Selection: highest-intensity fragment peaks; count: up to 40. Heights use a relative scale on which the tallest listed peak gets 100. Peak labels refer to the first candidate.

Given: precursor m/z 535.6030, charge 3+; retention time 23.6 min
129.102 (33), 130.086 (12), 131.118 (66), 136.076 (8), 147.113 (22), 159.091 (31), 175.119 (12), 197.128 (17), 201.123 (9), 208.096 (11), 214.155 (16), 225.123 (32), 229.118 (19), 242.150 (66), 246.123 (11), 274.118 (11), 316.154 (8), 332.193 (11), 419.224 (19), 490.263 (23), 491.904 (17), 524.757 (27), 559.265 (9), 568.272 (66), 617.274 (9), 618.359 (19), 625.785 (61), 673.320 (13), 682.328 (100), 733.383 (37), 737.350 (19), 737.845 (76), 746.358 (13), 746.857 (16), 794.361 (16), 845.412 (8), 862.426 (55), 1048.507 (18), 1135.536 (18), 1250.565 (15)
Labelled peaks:
147.113  y1 +K
332.193  y3 +GQ
419.224  y4 +S
490.263  y5 +A
618.359  y6 +K
733.383  y7 +D
862.426  y8 +E
1048.507  y9 +W
524.757  y9++
1135.536  y10 +S
568.272  y10++
1250.565  y11 +D
625.785  y11++
682.328  y12++ +L
746.358  y13++ +Q
242.150  b2 +LQ
129.102  y1-H2O
130.086  y1-NH3
559.265  y10-H2O++
617.274  y11-NH3++
673.320  y12-H2O++
737.350  y13-H2O++
737.845  y13-NH3++
225.123  b2-NH3
214.155  a2
201.123  int. LD-CO
229.118  int. LD
246.123  int. SW-CO
274.118  int. SW
159.091  imm. W
746.857  y13++ isotope
Putative IDs:
1. LQLDSWEDKASGQK 0.99
Molecular formula: C69H109N19O25
Calculated monoisotopic mass: 1603.7842 Da
Precursor error: +1.8 ppm
Share of listed intensity explained: 84%
Bond coverage: 12 of 13
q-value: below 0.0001
Protein's organism: Akkermansia muciniphila
Measured neutral mass: 1603.787 Da

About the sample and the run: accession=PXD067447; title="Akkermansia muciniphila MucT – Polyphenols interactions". This one is from Akkermansia muciniphila ATCC BAA-835. Conditions of this sample: strain: MucT (ATCC BAA-835); material: cells; medium: basal medium; treatment: vehicle control; time: 21 h. The digesting enzyme was trypsin. Which instrument and fragmentation? Orbitrap Exploris 480 and HCD.